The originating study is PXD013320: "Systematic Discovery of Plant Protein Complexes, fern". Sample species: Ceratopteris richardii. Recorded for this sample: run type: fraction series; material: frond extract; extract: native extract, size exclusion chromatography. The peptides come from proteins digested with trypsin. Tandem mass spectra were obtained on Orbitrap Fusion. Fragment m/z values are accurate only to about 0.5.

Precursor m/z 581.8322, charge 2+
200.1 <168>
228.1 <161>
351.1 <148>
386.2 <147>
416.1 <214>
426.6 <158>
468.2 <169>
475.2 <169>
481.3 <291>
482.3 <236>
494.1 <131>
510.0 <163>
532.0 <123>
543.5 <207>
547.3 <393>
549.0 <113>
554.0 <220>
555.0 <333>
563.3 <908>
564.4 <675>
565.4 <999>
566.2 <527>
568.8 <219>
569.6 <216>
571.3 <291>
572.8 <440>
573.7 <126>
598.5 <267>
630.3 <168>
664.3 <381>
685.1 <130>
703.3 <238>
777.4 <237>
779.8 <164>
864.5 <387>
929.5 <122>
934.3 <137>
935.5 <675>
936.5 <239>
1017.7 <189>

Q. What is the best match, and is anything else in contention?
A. NIASLVPPHSK
Assignment confidence: 99%
Alternatives: n/a

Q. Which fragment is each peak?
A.
  200.1 a(2)
  228.1 b(2)
  386.2 b(4)
  468.2 y(4)
  481.3 b(5)-H2O
  565.4 y(5)
  572.8 p-H2O 2+
  664.3 y(6)
  777.4 y(7)
  864.5 y(8)
  929.5 b(9)
  935.5 y(9)
  936.5 y(9) iso1

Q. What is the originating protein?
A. Carbonic anhydrase (KP509_03G062800, A0A8T2V8A4), residues 139 to 149.

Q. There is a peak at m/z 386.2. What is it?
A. At m/z 386.2 the ion is b(4), which denotes the first 4 residues (NIAS), charge 1+.